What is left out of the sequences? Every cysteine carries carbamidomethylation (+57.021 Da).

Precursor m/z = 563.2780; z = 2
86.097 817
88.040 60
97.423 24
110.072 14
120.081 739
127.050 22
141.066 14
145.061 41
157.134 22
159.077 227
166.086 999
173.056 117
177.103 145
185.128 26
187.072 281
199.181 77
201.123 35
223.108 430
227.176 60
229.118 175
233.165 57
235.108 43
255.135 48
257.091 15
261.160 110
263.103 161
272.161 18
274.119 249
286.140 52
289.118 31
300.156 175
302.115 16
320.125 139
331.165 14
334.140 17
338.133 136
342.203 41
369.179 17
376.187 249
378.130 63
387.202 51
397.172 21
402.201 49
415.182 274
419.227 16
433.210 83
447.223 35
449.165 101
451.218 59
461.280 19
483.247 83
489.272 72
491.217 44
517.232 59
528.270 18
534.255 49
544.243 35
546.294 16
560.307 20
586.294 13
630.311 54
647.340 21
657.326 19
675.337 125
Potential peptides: {"DALDFLIDGF": "very high, 99%"}
Calculated monoisotopic mass: 1124.5390 Da | Precursor error: +2.2 ppm | Intensity explained: 83% | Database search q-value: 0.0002 | Source protein: Toxin CcdB (GPY51_20180, A0A6L9JP64) | Species: Photorhabdus laumondii | Precursor neutral mass: 1124.541 Da | Order not shown by the fragments: D1-A2, F5-L6
Peaks accounted for:
86.097 817 immonium L/I
88.040 60 a1
97.423 24 ?
110.072 14 ?
120.081 739 immonium F
127.050 22 ?
141.066 14 ?
145.061 41 DG-28 internal
157.134 22 AL-28 internal
159.077 227 a2
166.086 999 y1
173.056 117 DG internal
177.103 145 ?
185.128 26 AL internal
187.072 281 b2
199.181 77 LI-28 internal
201.123 35 LD-28 internal
223.108 430 y2
227.176 60 LI internal
229.118 175 LD internal
233.165 57 FL-28 internal
235.108 43 DF-28 internal
255.135 48 ?
257.091 15 ?
261.160 110 FL internal
263.103 161 DF internal
272.161 18 a3
274.119 249 ?
286.140 52 IDG internal
289.118 31 ?
300.156 175 b3
302.115 16 ?
320.125 139 y3-18
331.165 14 ?
334.140 17 ?
338.133 136 y3
342.203 41 LID internal
369.179 17 ?
376.187 249 LDF internal
378.130 63 ?
387.202 51 ?
397.172 21 b4-18
402.201 49 ?
415.182 274 b4
419.227 16 ?
433.210 83 y4-18
447.223 35 ALDF internal
449.165 101 ?
451.218 59 y4
461.280 19 ?
483.247 83 ?
489.272 72 LDFL internal
491.217 44 ?
517.232 59 ?
528.270 18 ?
534.255 49 ?
544.243 35 b5-18
546.294 16 y5-18
560.307 20 ?
586.294 13 ?
630.311 54 ?
647.340 21 a6
657.326 19 b6-18
675.337 125 b6

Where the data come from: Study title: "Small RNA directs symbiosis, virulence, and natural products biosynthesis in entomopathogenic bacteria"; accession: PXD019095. The specimen is from Photorhabdus laumondii. The digest was prepared with trypsin. The spectra were recorded on Q Exactive.